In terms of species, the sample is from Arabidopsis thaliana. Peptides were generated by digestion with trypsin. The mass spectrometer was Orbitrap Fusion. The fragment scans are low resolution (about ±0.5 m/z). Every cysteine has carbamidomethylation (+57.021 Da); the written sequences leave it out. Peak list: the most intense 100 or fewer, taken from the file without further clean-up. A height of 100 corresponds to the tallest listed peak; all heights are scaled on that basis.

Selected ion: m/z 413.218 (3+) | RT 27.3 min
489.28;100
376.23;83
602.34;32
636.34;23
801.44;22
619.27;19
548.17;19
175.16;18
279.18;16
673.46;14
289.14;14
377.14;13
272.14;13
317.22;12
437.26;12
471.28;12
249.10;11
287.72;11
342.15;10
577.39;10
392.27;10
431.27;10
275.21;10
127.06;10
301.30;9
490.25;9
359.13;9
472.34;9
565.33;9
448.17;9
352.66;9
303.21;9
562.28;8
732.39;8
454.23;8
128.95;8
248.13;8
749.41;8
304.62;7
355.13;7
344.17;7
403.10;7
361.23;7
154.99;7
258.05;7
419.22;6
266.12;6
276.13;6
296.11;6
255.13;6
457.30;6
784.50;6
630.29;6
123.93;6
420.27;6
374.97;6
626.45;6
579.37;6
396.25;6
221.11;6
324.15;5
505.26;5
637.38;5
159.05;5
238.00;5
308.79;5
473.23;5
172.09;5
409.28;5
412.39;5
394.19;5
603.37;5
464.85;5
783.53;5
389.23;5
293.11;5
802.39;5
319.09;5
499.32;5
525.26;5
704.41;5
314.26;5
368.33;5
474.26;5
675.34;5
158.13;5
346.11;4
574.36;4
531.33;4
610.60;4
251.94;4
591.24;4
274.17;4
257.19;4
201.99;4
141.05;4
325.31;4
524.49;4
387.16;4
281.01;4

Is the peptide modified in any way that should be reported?
No, there is none to report.

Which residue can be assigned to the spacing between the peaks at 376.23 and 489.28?
The gap is 113.05, which matches leucine or isoleucine (L/I), residue mass 113.08.

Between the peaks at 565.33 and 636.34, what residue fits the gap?
Spacing 71.01 -> alanine (A), residue mass 71.04.

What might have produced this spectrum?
{"GNQHQALLSNR": "confident"}

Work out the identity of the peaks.
b2 (172.09); y1 (175.16); a3 or y2-NH3 (272.14); y2 (289.14); y3 (376.23); y3 iso1 (377.14); y7-H2O 2+ (392.27); b4-H2O (419.22); b4 (437.26); y4-H2O (471.28); y4 (489.28); y4 iso1 (490.25); b5 (565.33); y5 (602.34); y5 iso1 (603.37); b6 (636.34); b6 iso1 (637.38); y6 (673.46); b7 (749.41); y7 (801.44); y7 iso1 (802.39)

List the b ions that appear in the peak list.
b2, b4, b5, b6 and b7.

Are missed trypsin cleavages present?
Zero.

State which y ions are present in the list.
y1, y2, y3, y4, y5, y6 and y7.